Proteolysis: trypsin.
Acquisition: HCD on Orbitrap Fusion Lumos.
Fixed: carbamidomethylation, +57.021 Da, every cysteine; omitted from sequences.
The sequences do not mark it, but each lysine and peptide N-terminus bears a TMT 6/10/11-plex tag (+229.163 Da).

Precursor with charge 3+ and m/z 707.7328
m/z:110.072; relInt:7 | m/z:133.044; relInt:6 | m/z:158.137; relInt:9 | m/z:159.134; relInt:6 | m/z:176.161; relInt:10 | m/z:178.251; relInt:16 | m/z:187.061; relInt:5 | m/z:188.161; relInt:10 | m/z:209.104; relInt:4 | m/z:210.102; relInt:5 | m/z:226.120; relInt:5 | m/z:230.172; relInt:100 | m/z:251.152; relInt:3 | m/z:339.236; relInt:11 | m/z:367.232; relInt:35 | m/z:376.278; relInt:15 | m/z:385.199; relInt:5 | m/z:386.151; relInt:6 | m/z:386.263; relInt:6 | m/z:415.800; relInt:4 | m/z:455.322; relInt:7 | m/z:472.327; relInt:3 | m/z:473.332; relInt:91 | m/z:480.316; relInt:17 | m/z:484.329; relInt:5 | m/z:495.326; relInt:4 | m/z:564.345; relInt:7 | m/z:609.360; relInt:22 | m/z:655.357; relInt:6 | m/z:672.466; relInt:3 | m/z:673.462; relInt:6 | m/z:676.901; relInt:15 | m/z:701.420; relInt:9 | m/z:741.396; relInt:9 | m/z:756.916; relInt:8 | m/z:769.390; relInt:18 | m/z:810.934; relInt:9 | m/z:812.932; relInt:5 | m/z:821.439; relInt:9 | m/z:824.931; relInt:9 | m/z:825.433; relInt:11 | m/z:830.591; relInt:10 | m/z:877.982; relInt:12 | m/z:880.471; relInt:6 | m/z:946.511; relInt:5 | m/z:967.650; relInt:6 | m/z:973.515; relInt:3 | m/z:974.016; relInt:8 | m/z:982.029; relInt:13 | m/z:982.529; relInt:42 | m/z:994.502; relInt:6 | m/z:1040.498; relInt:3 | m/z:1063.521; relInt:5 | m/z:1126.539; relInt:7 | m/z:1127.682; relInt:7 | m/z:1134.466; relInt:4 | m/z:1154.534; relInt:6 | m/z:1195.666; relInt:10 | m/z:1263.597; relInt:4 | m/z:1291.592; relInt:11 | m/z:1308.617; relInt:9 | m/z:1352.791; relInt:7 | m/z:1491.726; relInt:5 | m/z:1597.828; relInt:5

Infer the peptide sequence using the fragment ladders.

Since the precursor at m/z 707.7328 has charge 3+, its neutral mass is 2120.177 Da.

y-ion series, C-terminus onward, starting at 19.018 (water plus a proton):
y1 376.278: +357.260 = K(+229.16)
y2 473.332: +97.054 = P
y3 830.591: +357.259 = K(+229.16)
y4 967.650: +137.059 = H
y5 1127.682: +160.032 = C(+57.02)
y7 1352.791: +225.109 = a gap that may be P + Q (this step gives no order)
From: last y ion; to: whole peptide (MH+); difference: 768.39 = a gap (residues unknown)

Reading from the N-terminal end, the b series starts at a proton (1.007):
b1 367.232: +366.225 = H with the terminal +229.16
b2 480.316: +113.084 = L/I
b3 609.360: +129.044 = E
b4 769.390: +160.030 = C(+57.02)
b6 994.502: +225.112 = a gap that may be P + Q (this step gives no order)
b7 1154.534: +160.032 = C(+57.02)
b8 1291.592: +137.058 = H
Spacing between the final b ion and MH+ minus water: 811.58 = a gap (residues unknown)

Putting the steps together: HLEC[225.112]CHKPK. This is not a full sequence. Each L may be isoleucine.

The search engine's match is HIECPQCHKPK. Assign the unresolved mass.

225.112: PQ, 225.111 by calculation
The peptide's calculated mass is 2120.159 Da.

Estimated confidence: 99%
Labelled peaks: imm H = 110.072 | imm C(cam) = 133.044 | int PQ = 226.120 | cleaved tag = 230.172 | a1+ = 339.236 | b1+ = 367.232 | y1+ = 376.278 | b4++ = 385.199 | int CPQ = 386.151 | y3++ = 415.800 | y2-H2O+ = 455.322 | y2+ = 473.332 | b2+ = 480.316 | y4++ = 484.329 | int HK = 495.326 | y5++ = 564.345 | b3+ = 609.360 | int CHK = 655.357 | y7++ = 676.901 | a4+ = 741.396 | y8++ = 756.916 | b4+ = 769.390 | y9-NH3++ = 812.932 | y9++ = 821.439 | b9++ = 824.931 | b9++ isotope = 825.433 | y3+ = 830.591 | y10++ = 877.982 | int PQCHK = 880.471 | y4+ = 967.650 | b6+ = 994.502 | a7+ = 1126.539 | y5+ = 1127.682 | b7+ = 1154.534 | a8+ = 1263.597 | b8+ = 1291.592 | y7+ = 1352.791